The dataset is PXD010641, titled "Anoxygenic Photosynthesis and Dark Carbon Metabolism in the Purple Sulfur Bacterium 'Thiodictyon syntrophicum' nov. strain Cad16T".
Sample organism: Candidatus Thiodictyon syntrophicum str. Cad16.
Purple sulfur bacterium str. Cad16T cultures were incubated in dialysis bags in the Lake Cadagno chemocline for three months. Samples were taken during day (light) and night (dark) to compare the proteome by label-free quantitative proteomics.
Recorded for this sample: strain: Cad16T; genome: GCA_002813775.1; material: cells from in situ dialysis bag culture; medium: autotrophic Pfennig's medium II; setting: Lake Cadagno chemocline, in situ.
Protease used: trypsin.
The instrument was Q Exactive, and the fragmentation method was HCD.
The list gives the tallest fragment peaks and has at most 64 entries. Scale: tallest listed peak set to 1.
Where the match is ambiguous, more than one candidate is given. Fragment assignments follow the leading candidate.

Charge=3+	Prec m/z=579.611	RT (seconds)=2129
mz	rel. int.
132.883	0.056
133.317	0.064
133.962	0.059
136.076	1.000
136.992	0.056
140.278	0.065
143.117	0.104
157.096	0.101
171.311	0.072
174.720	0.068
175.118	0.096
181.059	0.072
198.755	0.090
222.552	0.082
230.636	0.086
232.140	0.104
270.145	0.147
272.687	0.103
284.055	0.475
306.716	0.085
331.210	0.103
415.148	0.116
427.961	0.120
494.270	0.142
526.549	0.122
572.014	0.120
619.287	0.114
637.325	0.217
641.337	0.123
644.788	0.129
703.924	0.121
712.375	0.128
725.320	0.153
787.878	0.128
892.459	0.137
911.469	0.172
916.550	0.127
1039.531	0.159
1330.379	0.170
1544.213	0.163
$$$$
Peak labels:
175.12  y1 +R
232.14  y2 +G
331.21  y3 +V
494.27  y4 +Y
641.34  y5 +F
712.38  y6 +A
911.47  y8 +QA
1039.53  y9 +Q
637.33  y11 2+ +PH
136.08  imm. Y
Proposed peptides:
1) YGENPHQQAAFYVGR - confident, 99%
Modifications: none; Elemental formula: C78H109N23O23; Share of listed intensity explained: 39%; Backbone bonds with an ion: 9 of 14; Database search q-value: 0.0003; Protein: Bifunctional purine biosynthesis protein PurH (purH, A0A2K8U2P2); Location: 220-234; Measured neutral mass: 1735.811 Da